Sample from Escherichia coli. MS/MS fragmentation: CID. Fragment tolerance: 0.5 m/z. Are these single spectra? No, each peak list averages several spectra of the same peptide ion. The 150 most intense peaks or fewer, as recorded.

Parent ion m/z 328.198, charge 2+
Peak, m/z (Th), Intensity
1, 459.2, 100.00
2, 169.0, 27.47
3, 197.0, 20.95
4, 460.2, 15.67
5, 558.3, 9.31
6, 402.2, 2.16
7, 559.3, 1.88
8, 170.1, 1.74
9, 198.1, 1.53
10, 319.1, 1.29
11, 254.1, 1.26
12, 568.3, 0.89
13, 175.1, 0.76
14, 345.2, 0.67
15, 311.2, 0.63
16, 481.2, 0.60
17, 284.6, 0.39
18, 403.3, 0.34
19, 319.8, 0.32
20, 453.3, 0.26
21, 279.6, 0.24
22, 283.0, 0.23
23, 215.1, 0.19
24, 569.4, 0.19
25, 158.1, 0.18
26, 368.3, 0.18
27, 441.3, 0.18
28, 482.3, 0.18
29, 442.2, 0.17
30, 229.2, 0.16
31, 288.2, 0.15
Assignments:
- a2, 169.0
- b2, 197.0
- y4, 402.2
- y4 13C, 403.3
- y5, 459.2
- y5 13C, 460.2
- y6, 558.3
- y6 13C, 559.3
Best candidate: PVGGGIR [98%]
Modified residues: none
Calculated monoisotopic mass: 654.3813 Da
Bonds covered: 3 of 6
Source protein: Isocitrate dehydrogenase [NADP] (icd, P08200)
Residues: 106-112
Residues the ladder does not order: G4-R7